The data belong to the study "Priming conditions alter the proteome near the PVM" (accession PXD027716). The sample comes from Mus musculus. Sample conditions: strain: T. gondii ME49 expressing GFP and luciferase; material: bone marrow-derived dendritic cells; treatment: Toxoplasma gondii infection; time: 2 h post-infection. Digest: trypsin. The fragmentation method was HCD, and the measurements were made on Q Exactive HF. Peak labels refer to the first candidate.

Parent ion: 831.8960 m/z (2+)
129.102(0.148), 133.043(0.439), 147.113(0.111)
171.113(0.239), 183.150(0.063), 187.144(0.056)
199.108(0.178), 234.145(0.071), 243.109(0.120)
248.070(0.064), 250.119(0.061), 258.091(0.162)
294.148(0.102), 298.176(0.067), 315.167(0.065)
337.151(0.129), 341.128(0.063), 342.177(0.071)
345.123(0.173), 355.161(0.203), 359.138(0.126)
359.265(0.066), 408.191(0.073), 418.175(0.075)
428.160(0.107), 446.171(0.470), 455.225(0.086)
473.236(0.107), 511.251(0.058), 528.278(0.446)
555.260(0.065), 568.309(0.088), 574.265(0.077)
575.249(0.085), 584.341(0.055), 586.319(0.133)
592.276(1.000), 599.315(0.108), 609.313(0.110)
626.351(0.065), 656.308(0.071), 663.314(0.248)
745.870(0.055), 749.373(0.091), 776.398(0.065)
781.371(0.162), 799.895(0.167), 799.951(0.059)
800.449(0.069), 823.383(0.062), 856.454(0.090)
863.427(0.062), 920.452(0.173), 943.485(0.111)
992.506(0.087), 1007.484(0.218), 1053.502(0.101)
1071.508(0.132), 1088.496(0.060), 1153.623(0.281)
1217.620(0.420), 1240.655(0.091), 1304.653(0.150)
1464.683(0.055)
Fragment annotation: {"147.113": "y1", "294.148": "y2", "408.191": "y3", "592.276": "y5", "663.314": "y6", "776.398": "y7", "863.427": "y8", "920.452": "y9", "1007.484": "y10", "1217.620": "y12", "609.313": "y12^2", "1304.653": "y13", "1464.683": "y14", "781.371": "y15^2", "199.108": "b2", "359.138": "b3", "446.171": "b4", "656.308": "b6", "1071.508": "b11", "129.102": "y1-H2O", "528.278": "y5-CH4SO", "574.265": "y5-H2O", "575.249": "y5-NH3", "599.315": "y6-CH4SO", "856.454": "y9-CH4SO", "943.485": "y10-CH4SO", "1153.623": "y12-CH4SO", "1240.655": "y13-CH4SO", "749.373": "y15-CH4SO^2", "341.128": "b3-H2O", "428.160": "b4-H2O", "1053.502": "b11-H2O", "171.113": "a2", "418.175": "a4", "799.895": "parent-CH4SO^2", "823.383": "parent-NH3^2", "248.070": "int. C[+57.0215]S", "258.091": "int. PC[+57.0215]", "298.176": "int. SPL", "345.123": "int. PC[+57.0215]S", "555.260": "int. PC[+57.0215]SPL", "133.043": "immonium C(cam)"}
Candidate sequences: {"TPC[+57.0215]SPLSGSLAPSNM[+15.9949]K": 0.99}
PTMs: carbamidomethylation on C3 and oxidation on M15
Precursor mass error: +1.3 ppm
Backbone bonds with an ion: 13 of 15
From protein: Antigen peptide transporter 1 (Tap1, P21958)
Residues: 461-476
Taxon: Mus musculus